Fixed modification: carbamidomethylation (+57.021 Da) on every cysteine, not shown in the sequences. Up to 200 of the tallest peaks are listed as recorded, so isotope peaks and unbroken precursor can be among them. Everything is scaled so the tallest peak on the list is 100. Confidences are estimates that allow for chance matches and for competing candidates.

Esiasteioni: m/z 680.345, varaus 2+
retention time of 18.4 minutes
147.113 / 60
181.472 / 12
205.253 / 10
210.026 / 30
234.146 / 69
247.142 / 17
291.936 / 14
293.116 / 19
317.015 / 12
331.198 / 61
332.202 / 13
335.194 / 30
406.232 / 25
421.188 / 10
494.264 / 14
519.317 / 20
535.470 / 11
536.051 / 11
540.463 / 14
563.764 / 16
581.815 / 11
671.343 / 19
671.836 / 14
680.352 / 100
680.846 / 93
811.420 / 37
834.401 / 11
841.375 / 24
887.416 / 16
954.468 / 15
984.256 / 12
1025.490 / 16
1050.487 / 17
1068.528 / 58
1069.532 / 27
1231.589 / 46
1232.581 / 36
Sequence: KYEQYELATSK
How sure: 99%
Other possibilities: none in contention
Modified residues: none | Formula: C61H94N14O21 | Calculated monoisotopic mass: 1358.6718 Da | Backbone bonds with an ion: 8 of 10
Fragment assignments: [(147.113, "y1"), (234.146, "y2"), (293.116, "int YE"), (335.194, "y3"), (406.232, "y4"), (421.188, "b6++"), (519.317, "y5"), (671.343, "p-H2O++"), (671.836, "p-NH3++"), (811.420, "y7"), (841.375, "b6"), (954.468, "b7"), (1025.490, "b8"), (1068.528, "y9"), (1069.532, "y9 iso1"), (1231.589, "y10")]

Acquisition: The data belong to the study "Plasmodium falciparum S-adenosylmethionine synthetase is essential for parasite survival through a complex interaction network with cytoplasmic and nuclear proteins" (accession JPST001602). Conditions of this sample: organism: Plasmodium falciparum; strain: NF54; extract: streptavidin pull-down of biotinylated proteins; method: nanoLC-MS/MS Orbitrap Exploris 480 DDA positive mode. Digestion protease: trypsin. Fragmentation | HCD.